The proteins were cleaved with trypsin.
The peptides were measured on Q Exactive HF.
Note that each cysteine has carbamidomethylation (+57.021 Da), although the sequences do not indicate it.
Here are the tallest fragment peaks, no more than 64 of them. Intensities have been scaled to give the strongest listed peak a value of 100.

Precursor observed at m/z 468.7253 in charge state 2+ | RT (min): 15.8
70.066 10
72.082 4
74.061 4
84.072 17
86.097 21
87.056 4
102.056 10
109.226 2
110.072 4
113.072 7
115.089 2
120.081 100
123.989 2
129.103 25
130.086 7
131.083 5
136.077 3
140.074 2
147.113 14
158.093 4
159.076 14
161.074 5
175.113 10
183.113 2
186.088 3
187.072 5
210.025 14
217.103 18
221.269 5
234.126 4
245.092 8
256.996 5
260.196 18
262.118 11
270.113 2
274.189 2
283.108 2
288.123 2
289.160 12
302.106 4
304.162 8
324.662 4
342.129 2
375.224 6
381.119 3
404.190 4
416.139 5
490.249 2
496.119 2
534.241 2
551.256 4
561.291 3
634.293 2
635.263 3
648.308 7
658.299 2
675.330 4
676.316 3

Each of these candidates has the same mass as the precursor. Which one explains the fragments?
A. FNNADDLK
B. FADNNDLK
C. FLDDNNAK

FNNADDLK, labeled A. For the b and y ions, the match counts are 7 for A, 3 for B and 1 for C.

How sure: 99%
Assigned peaks: y1 = 147.113, y2 = 260.196, y3 = 375.224, y4 = 490.249, y5 = 561.291, y6 = 675.330, b2 = 262.118, y1-H2O = 129.103, y1-NH3 = 130.086, y6-NH3 = 658.299, b2-NH3 = 245.092, a2 = 234.126, int NA-CO = 158.093, int AD-CO = 159.076, int NA = 186.088, int AD = 187.072, int NADD = 416.139, Imm-L/I = 86.097, Imm-N = 87.056, Imm-F = 120.081